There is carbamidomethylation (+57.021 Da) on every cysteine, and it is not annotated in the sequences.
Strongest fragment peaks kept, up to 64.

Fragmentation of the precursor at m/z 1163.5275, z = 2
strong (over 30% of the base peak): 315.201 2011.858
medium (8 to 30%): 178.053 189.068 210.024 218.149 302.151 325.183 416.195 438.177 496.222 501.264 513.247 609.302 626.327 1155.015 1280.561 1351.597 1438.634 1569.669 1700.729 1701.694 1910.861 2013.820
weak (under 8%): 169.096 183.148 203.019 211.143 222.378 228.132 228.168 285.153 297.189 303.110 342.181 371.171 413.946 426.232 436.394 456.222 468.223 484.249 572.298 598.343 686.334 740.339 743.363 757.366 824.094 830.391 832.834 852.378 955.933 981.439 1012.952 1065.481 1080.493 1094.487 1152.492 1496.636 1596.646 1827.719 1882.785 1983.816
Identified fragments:
- y3+, 315.201
- b20+, 2011.858
- y16+, 1569.669
- y15+, 1438.634
- b4+, 416.195
- y17+, 1700.729
- y19+, 1910.861
- y5+, 501.264
- b2+, 189.068
- b5+, 513.247
- b3+, 302.151
- y13+, 1280.561
- y14+, 1351.597
- b6+, 626.327
- b6-NH3+, 609.302
- internal INP, 325.183
- y2+, 218.149
- parent-NH3++, 1155.015
- b5-NH3+, 496.222
- y19++, 955.933
- internal IN, 228.132
- y20++, 1012.952
- internal PI, 211.143
- b7+, 757.366
- y6+, 572.298
- y9+, 830.391
- internal GIN, 285.153
- internal PI-CO, 183.148
- b14+, 1496.636
- b19+, 1882.785
- internal PA, 169.096
- y3-H2O+, 297.189
- y4-H2O+, 426.232
- y8+, 743.363
- internal PIM, 342.181
- y11+, 1094.487
- internal NPIM, 456.222
- y7+, 686.334
- b7-NH3+, 740.339
Hits:
- MGINPIMMSAGELESGNAGEPAK + a sodium ion in place of a proton (+21.982 Da) (site open) (highly likely)
Precursor neutral mass: 2325.040 Da

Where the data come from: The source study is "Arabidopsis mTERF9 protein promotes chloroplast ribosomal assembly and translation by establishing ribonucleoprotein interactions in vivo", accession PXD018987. The sample derives from Arabidopsis thaliana. Digestion protease: trypsin. Acquired on Q Exactive.